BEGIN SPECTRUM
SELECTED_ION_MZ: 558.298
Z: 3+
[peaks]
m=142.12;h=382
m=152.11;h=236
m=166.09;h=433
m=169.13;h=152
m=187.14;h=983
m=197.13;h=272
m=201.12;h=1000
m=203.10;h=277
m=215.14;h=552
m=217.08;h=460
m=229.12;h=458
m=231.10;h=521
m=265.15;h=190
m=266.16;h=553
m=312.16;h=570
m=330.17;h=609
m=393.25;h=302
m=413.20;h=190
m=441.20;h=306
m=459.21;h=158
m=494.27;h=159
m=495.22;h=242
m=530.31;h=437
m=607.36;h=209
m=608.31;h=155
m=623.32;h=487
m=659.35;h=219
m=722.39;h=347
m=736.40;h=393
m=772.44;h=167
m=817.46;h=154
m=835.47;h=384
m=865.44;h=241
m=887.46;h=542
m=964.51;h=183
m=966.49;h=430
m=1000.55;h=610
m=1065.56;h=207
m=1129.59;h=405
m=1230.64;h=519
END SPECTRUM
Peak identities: 166.09 y1; 265.15 y2; 393.25 y3; 197.13 y3(2+); 530.31 y4; 659.35 y5; 772.44 y6; 887.46 y7; 1000.55 y8; 1129.59 y9; 1230.64 y10; 215.14 b2; 330.17 b3; 312.16 b3-H2O; 187.14 a2; 201.12 int(DL-CO); 203.10 int(TE-CO); 217.08 int(TD); 229.12 int(DL); 231.10 int(TE); 266.16 int(HK); 459.21 int(DLTE); 494.27 int(EHKV); 495.22 int(DLEH)
Call: LTDLTEIDLEHKVF (0.99)
PTMs: none | Elemental formula: C76H121N17O25 | Explained intensity: 70% | Bond coverage: 12 of 13 | Observed mass: 1671.872 Da

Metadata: The sample derives from Caenorhabditis elegans. Recorded for this sample: strain: syp-4::ha(ie29); gfp::cosa-1(meIs8); genotype: HA-tagged SYP-4, GFP-tagged COSA-1; material: meiotic nuclei from germline; time: young adult (48 hours after L1); medium: peptone-enriched nematode growth medium with E. coli OP50; treatment: bait: anti-HA antibody (SYP-4::HA); extract: anti-HA immunoprecipitation, in-gel digestion. Digestion was done with chymotrypsin.